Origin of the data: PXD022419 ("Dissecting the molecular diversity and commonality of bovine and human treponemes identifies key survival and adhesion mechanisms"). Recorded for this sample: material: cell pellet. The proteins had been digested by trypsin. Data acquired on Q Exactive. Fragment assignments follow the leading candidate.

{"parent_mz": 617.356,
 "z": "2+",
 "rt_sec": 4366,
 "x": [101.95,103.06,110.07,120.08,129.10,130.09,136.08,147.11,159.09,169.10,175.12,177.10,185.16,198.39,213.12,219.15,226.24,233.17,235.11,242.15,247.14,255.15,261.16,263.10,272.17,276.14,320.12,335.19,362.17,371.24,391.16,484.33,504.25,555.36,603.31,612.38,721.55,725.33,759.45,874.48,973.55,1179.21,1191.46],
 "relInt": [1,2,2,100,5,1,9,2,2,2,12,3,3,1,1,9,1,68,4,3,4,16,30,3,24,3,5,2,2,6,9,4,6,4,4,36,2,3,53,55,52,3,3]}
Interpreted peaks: 120.08 -> imm. F; 175.12 -> y1; 219.15 -> FV-CO internal; 233.17 -> a2; 235.11 -> DF-CO internal; 242.15 -> GAL internal; 247.14 -> FV internal; 255.15 -> y2-NH3; 261.16 -> b2; 263.10 -> DF internal; 272.17 -> y2; 276.14 -> FGA internal; 320.12 -> DFG internal; 362.17 -> FVD internal; 371.24 -> y3; 391.16 -> DFGA internal; 484.33 -> y4; 555.36 -> y5; 612.38 -> y6; 759.45 -> y7; 874.48 -> y8; 973.55 -> y9
Ranked matches:
1. LFVDFGALVPR	99%
Calculated mass: 1232.6917 Da; Cleavages seen: 9 of 10; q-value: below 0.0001; Precursor neutral mass: 1232.697 Da; Stretches of unproven order: L1-F2